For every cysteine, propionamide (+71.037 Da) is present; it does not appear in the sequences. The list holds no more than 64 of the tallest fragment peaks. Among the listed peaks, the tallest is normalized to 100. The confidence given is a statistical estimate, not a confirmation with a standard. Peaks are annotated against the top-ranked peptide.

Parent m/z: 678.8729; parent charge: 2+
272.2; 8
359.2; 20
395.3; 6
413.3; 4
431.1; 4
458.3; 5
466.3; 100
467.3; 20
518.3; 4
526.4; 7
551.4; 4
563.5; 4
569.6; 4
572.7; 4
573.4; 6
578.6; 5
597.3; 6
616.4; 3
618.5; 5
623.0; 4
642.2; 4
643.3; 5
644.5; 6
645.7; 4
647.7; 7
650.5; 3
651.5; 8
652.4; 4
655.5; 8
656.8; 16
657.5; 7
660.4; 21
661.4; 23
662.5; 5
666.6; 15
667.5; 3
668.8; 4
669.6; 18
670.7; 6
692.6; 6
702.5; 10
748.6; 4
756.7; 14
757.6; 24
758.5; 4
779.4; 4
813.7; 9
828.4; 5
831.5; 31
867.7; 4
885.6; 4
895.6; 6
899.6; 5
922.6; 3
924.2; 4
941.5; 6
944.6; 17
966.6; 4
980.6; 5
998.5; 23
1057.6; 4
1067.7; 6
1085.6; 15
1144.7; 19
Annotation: 359.2 -> y3, 395.3 -> b4-H2O, 413.3 -> b4, 458.3 -> y4, 526.4 -> b5, 573.4 -> y5, 655.5 -> b6, 702.5 -> y6, 831.5 -> y7, 899.6 -> b8, 944.6 -> y8, 980.6 -> b9-H2O, 998.5 -> b9, 1067.7 -> b10-H2O, 1085.6 -> b10, 1144.7 -> y10
Peptide matches: {"VISLIEEDVSPR": "99%"}
PTMs: none
Elemental formula: C59H101N15O21
Share of listed intensity explained: 30%
Cleavages seen: 8 of 11
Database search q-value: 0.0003
Observed mass: 1355.731 Da
Stretches of unproven order: V1-I2, S3-L4, P11-R12

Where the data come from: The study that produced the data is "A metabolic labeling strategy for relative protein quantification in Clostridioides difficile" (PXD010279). Sample source (organism): Clostridioides difficile 630. Experimental condition: strain: 630Δerm; material: cells; extract: cytosolic protein fraction; medium: brain heart infusion (BHI) complex medium; time: late exponential phase; internal standard: 15N-labelled cells grown on 15N-CDCM. Proteolysis was carried out with trypsin. Tandem mass spectra were obtained on LTQ Orbitrap Velos by means of CID fragmentation. Fragment tolerance: 0.5 m/z.